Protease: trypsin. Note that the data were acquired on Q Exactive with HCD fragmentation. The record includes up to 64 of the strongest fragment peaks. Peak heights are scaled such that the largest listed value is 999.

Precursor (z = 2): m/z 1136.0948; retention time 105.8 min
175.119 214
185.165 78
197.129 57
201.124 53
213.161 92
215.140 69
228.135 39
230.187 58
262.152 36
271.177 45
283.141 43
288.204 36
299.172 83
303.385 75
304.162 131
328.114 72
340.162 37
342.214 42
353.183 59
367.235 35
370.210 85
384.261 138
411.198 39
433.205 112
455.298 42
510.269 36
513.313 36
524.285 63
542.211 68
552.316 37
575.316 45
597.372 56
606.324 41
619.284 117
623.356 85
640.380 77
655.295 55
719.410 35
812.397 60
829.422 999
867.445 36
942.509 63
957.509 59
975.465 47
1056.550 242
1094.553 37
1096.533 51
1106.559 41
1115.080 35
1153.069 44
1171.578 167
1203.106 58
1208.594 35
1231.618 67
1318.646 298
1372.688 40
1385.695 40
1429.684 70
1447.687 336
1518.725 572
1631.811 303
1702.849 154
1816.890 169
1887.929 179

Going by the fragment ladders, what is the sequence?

A precursor at m/z 1136.0948 with charge 2+ means a neutral mass of 2270.175 Da.

y series, C-terminal end first, starting from the mass of water plus a proton (19.018):
y1 175.119: +156.101 = R
y2 304.162: +129.043 = E
y3 433.205: +129.043 = E
y4 619.284: +186.079 = W
y6 829.422: +210.138 = maybe L/I + P; order not shown
y7 942.509: +113.087 = L/I
y8 1056.550: +114.041 = N
y9 1171.578: +115.028 = D
y10 1318.646: +147.068 = F
y11 1447.687: +129.041 = E
y12 1518.725: +71.038 = A
y13 1631.811: +113.086 = L/I
y14 1702.849: +71.038 = A
y15 1816.890: +114.041 = N
y16 1887.929: +71.039 = A
Gap from the last y ion to MH+: 383.25 = a gap (residues unknown)

From a start of one proton (1.007), the b ions read from the N-terminal end:
b2 213.161: +212.154 = maybe L/I + V; order not shown
b3 384.261: +171.100 = K(+43.01)
b4 455.298: +71.037 = A
b6 640.380: +185.082 = maybe A + N, or G + Q; order not shown

The steps fix <212.154>K(carb)ANALAEFDNL<210.138>WEER, where a mass stands for residues that they leave open. Each L may be isoleucine.

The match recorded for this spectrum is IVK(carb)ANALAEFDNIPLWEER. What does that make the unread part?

Gap 212.154 -> IV (212.152)
Gap 210.138 -> PL (210.137)
Whole peptide: calculated 2270.170 Da, measured 2270.175.

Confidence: good
Peak labels: y(1) = 175.119; a(2) = 185.165; b(2) = 213.161; int. NI = 228.135; int. VK(carb) = 271.177; int. NAL = 299.172; y(2) = 304.162; int. VK(carb)A = 342.214; b(3)-NH3 = 367.235; int. ANAL = 370.210; b(3) = 384.261; y(3) = 433.205; b(4) = 455.298; b(5)-NH3 = 552.316; y(4) = 619.284; b(6)-NH3 = 623.356; b(6) = 640.380; y(6)-NH3 = 812.397; y(6) = 829.422; y(7) = 942.509; y(8) = 1056.550; y(9) = 1171.578; y(10) = 1318.646; y(11)-H2O = 1429.684; y(11) = 1447.687; y(12) = 1518.725; y(13) = 1631.811; y(14) = 1702.849; y(15) = 1816.890; y(16) = 1887.929